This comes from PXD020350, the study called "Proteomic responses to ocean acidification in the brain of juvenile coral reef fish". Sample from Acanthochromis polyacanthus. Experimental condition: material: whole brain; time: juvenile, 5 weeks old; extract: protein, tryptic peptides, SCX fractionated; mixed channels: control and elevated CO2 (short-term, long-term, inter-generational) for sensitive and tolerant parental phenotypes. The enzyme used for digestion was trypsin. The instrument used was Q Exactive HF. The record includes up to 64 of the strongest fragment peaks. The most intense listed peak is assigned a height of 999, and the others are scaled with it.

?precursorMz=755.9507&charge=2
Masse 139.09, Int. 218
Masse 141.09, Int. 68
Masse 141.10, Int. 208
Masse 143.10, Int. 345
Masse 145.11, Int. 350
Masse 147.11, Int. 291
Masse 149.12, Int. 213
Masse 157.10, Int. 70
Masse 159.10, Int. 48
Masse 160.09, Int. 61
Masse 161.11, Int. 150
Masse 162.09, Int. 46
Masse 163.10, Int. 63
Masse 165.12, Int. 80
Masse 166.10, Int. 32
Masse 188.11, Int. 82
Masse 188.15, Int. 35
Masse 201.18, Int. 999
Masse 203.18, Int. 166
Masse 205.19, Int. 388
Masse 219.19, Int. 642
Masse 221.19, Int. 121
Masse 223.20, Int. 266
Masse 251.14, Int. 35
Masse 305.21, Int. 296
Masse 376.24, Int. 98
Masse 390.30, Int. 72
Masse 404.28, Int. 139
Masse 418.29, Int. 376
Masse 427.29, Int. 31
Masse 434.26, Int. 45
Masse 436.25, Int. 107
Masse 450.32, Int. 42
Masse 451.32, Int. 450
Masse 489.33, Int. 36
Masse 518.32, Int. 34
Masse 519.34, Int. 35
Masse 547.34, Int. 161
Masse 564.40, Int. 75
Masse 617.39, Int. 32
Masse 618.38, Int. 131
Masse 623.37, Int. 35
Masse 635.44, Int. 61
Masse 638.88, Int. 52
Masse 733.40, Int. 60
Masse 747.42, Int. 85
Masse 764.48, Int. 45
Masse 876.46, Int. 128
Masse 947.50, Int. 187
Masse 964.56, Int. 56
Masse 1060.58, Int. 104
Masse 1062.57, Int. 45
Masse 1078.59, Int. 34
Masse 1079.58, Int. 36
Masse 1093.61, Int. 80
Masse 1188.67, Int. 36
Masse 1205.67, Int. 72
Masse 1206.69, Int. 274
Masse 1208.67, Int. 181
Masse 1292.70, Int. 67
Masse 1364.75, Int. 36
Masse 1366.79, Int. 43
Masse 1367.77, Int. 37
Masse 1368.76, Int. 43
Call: [iTRAQ8plex]-IEAEEAIK[iTRAQ8plex]
Reliability: secure, 99%
Molecular formula: C53[13C]14H115N15[15N]2O21; Theoretical neutral mass: 1509.8864 Da; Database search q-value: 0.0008; Residues the ladder does not order: none
Assignments:
Masse 139.09, Int. 218 unknown
Masse 141.09, Int. 68 unknown
Masse 141.10, Int. 208 unknown
Masse 143.10, Int. 345 unknown
Masse 145.11, Int. 350 unknown
Masse 147.11, Int. 291 unknown
Masse 149.12, Int. 213 unknown
Masse 157.10, Int. 70 unknown
Masse 159.10, Int. 48 unknown
Masse 160.09, Int. 61 unknown
Masse 161.11, Int. 150 unknown
Masse 162.09, Int. 46 unknown
Masse 163.10, Int. 63 unknown
Masse 165.12, Int. 80 unknown
Masse 166.10, Int. 32 unknown
Masse 188.11, Int. 82 unknown
Masse 188.15, Int. 35 unknown
Masse 201.18, Int. 999 unknown
Masse 203.18, Int. 166 unknown
Masse 205.19, Int. 388 unknown
Masse 219.19, Int. 642 unknown
Masse 221.19, Int. 121 unknown
Masse 223.20, Int. 266 unknown
Masse 251.14, Int. 35 unknown
Masse 305.21, Int. 296 cleaved tag
Masse 376.24, Int. 98 unknown
Masse 390.30, Int. 72 a1
Masse 404.28, Int. 139 unknown
Masse 418.29, Int. 376 b1
Masse 427.29, Int. 31 unknown
Masse 434.26, Int. 45 unknown
Masse 436.25, Int. 107 unknown
Masse 450.32, Int. 42 unknown
Masse 451.32, Int. 450 y1
Masse 489.33, Int. 36 unknown
Masse 518.32, Int. 34 unknown
Masse 519.34, Int. 35 a2
Masse 547.34, Int. 161 b2
Masse 564.40, Int. 75 y2
Masse 617.39, Int. 32 unknown
Masse 618.38, Int. 131 b3
Masse 623.37, Int. 35 unknown
Masse 635.44, Int. 61 y3
Masse 638.88, Int. 52 unknown
Masse 733.40, Int. 60 unknown
Masse 747.42, Int. 85 b4
Masse 764.48, Int. 45 y4
Masse 876.46, Int. 128 b5
Masse 947.50, Int. 187 b6
Masse 964.56, Int. 56 y6
Masse 1060.58, Int. 104 b7
Masse 1062.57, Int. 45 unknown
Masse 1078.59, Int. 34 unknown
Masse 1079.58, Int. 36 unknown
Masse 1093.61, Int. 80 y7
Masse 1188.67, Int. 36 unknown
Masse 1205.67, Int. 72 unknown
Masse 1206.69, Int. 274 unknown
Masse 1208.67, Int. 181 unknown
Masse 1292.70, Int. 67 unknown
Masse 1364.75, Int. 36 unknown
Masse 1366.79, Int. 43 unknown
Masse 1367.77, Int. 37 unknown
Masse 1368.76, Int. 43 unknown